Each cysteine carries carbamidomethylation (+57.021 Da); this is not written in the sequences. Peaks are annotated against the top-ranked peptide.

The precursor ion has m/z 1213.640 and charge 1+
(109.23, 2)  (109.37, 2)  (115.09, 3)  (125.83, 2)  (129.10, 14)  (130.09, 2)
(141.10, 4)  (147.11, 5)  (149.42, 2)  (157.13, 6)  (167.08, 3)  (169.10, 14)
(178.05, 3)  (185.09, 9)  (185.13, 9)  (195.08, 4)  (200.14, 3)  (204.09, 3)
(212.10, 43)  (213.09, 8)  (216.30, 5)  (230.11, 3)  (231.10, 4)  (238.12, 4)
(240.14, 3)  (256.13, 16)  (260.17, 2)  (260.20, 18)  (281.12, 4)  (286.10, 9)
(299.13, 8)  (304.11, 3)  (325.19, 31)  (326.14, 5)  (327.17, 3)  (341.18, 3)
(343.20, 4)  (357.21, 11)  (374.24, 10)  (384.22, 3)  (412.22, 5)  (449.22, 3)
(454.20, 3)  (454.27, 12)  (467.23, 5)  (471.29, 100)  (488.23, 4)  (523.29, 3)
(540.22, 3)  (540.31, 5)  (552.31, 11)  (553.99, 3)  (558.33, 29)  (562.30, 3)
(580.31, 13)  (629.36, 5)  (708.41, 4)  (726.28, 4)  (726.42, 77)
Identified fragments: 147.11: y_1, 260.20: y_2, 374.24: y_3, 471.29: y_4, 558.33: y_5, 629.36: y_6, 726.42: y_7, 185.13: b_2, 488.23: b_5, 129.10: y_1-H2O, 708.41: y_7-H2O, 157.13: a_2, 141.10: int(PA-CO), 167.08: int(SP-H2O), 169.10: int(PA), 185.09: int(SP), 212.10: int(PN), 213.09: int(DP), 238.12: int(PAS-H2O), 256.13: int(PAS), 281.12: int(SPN-H2O), 286.10: int(STD-H2O), 299.13: int(SPN), 304.11: int(STD), 325.19: int(PNL), 412.22: int(SPNL), 467.23: int(PASPN), 580.31: int(PASPNL)
Sequence: ALSTDPASPNLK 0.99
Calculated mass: 1212.6350 Da
Intensity explained: 79%
Backbone bonds with an ion: 8 of 11
Residues whose order the peaks leave open: A1-L2, S3-D5

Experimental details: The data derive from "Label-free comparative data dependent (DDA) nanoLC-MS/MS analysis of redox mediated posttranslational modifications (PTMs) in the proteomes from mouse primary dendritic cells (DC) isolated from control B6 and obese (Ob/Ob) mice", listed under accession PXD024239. The sample derives from Mus musculus. Cleavage enzyme: trypsin. Mass spectrometer used: Q Exactive HF.